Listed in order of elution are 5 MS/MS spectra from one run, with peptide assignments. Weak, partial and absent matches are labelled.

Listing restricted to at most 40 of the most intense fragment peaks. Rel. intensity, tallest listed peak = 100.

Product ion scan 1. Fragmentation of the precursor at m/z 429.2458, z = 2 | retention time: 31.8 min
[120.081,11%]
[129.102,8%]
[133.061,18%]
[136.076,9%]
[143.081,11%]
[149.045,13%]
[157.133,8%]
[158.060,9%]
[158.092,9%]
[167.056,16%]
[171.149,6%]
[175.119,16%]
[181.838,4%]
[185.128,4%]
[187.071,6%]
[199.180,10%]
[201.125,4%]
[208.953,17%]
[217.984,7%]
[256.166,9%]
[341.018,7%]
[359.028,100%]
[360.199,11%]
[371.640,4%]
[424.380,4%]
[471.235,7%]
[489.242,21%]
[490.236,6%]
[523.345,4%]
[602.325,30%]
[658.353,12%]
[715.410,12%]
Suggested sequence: AAILEQGR, probability 0.90
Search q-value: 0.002; Measured neutral mass: 856.477 Da; Order not fixed by the main ion series: Q6-G7
Labelled peaks:
y5 602.33
y4 489.24
y1 175.12
y6 715.41
y3 360.20
b2 143.08
b3 256.17
y1-NH3 158.09
y4-H2O 471.24

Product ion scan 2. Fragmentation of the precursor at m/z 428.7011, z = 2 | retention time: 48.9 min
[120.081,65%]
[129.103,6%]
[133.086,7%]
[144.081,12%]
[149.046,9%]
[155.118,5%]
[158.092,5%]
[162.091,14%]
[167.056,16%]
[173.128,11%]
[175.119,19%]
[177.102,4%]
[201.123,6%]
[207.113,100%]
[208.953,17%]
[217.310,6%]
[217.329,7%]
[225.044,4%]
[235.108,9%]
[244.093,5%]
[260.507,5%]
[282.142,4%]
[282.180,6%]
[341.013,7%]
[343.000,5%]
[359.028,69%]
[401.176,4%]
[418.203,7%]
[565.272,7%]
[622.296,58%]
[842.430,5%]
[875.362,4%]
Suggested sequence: SFGFNER, probability 0.70
Measured neutral mass: 855.388 Da
Labelled peaks:
a2 207.11
F immonium 120.08
y5 622.30
y1 175.12
b2 235.11
y4 565.27
y3 418.20
y1-NH3 158.09
int(NE) 244.09
y3-NH3 401.18

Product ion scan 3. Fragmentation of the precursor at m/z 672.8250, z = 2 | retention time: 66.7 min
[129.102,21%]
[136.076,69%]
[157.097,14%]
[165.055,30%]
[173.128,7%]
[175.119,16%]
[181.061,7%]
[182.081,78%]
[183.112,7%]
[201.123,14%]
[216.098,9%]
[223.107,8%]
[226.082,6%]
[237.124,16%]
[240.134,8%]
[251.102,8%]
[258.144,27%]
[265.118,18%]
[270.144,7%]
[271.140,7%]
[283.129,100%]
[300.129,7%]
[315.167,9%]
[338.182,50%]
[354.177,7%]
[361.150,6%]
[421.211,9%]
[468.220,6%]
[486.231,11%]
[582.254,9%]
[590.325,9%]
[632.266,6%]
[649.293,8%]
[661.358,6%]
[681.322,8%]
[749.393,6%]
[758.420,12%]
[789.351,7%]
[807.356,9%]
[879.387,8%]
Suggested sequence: unidentified
Measured neutral mass: 1343.635 Da

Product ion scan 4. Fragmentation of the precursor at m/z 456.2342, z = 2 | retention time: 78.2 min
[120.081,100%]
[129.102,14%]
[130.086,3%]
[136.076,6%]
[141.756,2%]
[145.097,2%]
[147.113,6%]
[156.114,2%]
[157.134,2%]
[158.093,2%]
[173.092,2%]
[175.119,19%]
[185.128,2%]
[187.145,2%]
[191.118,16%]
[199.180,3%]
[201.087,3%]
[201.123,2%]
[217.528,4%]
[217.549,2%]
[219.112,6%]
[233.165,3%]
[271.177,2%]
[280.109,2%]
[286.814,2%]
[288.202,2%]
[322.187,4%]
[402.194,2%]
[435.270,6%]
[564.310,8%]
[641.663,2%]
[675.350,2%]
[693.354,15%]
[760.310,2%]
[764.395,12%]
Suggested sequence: FAEEFIR, probability 0.98
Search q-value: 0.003; Measured neutral mass: 910.454 Da; Order not fixed by the main ion series: none
Labelled peaks:
F immonium 120.08
y1 175.12
a2 191.12
y5 693.35
y6 764.40
y4 564.31
b2 219.11
y3 435.27
int(AE) 201.09
y1-NH3 158.09
y2-NH3 271.18
y2 288.20
y5-H2O 675.35
int(AE-CO) 173.09

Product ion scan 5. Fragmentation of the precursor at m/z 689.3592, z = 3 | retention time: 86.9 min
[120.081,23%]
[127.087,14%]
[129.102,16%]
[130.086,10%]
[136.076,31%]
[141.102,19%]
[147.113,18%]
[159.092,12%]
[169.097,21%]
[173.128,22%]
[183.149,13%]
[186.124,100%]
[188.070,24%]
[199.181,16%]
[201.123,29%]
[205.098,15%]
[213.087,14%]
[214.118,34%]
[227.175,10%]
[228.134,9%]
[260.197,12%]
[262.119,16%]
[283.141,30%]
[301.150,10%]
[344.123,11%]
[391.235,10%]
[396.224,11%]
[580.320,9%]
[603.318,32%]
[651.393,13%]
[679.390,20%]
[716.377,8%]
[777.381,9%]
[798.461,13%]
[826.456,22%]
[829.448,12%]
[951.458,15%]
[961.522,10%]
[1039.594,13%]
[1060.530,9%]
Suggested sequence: NVSLVPTSAHTGEGIPDMLK, probability 0.90
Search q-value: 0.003; Measured neutral mass: 2065.056 Da; Order not fixed by the main ion series: N1-V2, L4-V5, P6-H10, T11-I15, P16-D17
Labelled peaks:
a2 186.12
b2 214.12
y5 603.32
b3-H2O 283.14
int(SL) 201.12
int(SL-CO) 173.13
y1 147.11
y1-H2O 129.10
int(PD) 213.09
y2 260.20
b4-H2O 396.22
y3 391.24
b3 301.15
y1-NH3 130.09
y15(2+) 777.38
y10 1060.53

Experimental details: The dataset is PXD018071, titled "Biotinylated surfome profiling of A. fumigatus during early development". The sample comes from Aspergillus fumigatus CEA10. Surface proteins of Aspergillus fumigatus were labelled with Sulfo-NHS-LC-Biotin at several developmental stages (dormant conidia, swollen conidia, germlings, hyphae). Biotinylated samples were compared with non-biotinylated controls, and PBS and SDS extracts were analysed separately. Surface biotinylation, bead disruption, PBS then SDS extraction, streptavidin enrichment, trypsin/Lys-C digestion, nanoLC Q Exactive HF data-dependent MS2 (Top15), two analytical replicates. Digestion enzyme: trypsin. Spectrometer: Q Exactive HF.